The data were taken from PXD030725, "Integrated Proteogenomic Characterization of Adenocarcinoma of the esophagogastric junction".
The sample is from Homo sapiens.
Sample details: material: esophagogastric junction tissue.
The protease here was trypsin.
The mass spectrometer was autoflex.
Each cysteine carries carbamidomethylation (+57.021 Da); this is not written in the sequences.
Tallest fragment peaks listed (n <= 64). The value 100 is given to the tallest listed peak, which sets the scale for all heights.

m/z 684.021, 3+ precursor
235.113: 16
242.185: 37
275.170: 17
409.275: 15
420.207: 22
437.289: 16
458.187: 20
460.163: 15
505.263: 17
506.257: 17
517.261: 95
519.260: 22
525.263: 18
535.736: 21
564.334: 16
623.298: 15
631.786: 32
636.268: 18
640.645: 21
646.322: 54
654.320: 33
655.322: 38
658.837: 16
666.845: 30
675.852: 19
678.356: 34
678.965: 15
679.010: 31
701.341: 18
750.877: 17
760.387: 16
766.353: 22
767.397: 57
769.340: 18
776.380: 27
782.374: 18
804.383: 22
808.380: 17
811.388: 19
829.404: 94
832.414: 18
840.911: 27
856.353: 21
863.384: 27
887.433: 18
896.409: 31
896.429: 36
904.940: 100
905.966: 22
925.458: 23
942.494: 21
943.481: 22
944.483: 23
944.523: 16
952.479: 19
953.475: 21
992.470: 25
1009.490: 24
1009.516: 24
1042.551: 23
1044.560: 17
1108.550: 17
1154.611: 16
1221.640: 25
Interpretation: LKQESDQLVLNQHPASDK (prob. 99%)
Modifications: none
Share of listed intensity explained: 51%
Residues the ladder does not order: L1-K2, S5-D6, A15-D17
Identified fragments: 242.185 b2 | 420.207 y4 | 460.163 int(QESD) | 505.263 y9(2+) | 517.261 y5 | 654.320 y6 | 666.845 y12-NH3(2+) | 678.356 precursor-NH3(3+) | 701.341 b6 | 767.397 b13(2+) | 776.380 y14(2+) | 782.374 y7 | 811.388 b7-H2O | 829.404 b7 | 832.414 y15-NH3(2+) | 840.911 y15(2+) | 896.429 y8 | 904.940 y16(2+) | 925.458 b8-NH3 | 942.494 b8 | 943.481 b17-H2O(2+) | 952.479 b17(2+) | 992.470 y9-NH3 | 1009.516 y9 | 1221.640 y11